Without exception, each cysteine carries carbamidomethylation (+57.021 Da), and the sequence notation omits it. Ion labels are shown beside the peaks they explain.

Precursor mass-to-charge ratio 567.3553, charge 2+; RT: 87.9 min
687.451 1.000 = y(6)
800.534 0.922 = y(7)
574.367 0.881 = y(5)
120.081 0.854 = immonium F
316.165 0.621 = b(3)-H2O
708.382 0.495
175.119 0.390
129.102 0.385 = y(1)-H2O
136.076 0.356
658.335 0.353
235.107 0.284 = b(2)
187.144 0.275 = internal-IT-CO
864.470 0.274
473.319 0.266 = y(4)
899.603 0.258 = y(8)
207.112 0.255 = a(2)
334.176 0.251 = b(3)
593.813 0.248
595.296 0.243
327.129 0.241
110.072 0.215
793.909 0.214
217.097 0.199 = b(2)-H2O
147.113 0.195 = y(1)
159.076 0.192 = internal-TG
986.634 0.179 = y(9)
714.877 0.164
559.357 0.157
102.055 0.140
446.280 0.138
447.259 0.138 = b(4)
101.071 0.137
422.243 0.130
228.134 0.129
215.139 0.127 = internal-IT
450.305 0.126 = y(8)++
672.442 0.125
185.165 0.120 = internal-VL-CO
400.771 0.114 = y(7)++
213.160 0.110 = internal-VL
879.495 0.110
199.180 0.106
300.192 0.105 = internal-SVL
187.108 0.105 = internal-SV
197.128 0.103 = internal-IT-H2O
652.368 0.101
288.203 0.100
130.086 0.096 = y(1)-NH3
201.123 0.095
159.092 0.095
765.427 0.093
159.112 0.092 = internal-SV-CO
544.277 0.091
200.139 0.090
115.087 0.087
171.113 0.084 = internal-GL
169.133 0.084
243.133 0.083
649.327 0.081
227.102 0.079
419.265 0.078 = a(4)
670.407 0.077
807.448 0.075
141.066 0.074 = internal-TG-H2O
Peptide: FSVLITGLRK 99%
Calculated monoisotopic mass: 1132.6968 Da; Error: -0.7 ppm; Explained intensity: 60%; Residues whose order the peaks leave open: G7-R9

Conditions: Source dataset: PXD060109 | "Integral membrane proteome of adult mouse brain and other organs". Species sampled: Mus musculus. The sample: genotype: wild type; material: intestine; extract: integral membrane fraction (carbonate-extracted); time: adult. The sample was digested using trypsin.